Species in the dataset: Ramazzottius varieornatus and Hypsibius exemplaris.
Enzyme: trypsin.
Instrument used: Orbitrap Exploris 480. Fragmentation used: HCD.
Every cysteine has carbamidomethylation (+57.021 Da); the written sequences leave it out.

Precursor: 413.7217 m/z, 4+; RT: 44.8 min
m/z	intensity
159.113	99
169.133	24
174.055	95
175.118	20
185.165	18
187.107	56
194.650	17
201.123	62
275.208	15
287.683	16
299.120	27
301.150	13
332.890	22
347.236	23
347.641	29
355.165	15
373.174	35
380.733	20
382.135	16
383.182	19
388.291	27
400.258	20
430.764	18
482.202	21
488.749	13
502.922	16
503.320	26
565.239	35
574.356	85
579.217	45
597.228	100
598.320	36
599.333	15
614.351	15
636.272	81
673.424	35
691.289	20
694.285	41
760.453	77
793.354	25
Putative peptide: SQHEDPVVSVADLKK
ID confidence: very high, 99%
Elemental formula: C71H118N20O25
Precursor mass error: -0.0 ppm
Bonds covered: 10 of 14
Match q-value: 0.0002
Protein: HSP70-5 (RvY_17642-1, A0A1D1W3L0)
Species: Ramazzottius varieornatus
Precursor neutral mass: 1650.858 Da
Labelled peaks: {"275.208": "y2", "388.291": "y3", "194.650": "y3(2+)", "503.320": "y4", "574.356": "y5", "287.683": "y5(2+)", "673.424": "y6", "760.453": "y7", "380.733": "y7(2+)", "482.202": "b4", "597.228": "b5", "299.120": "b5(2+)", "694.285": "b6", "347.641": "b6(2+)", "793.354": "b7", "579.217": "b5-H2O", "159.113": "int. VS-CO", "187.107": "int. VS", "373.174": "int. SVAD", "382.135": "int. HED"}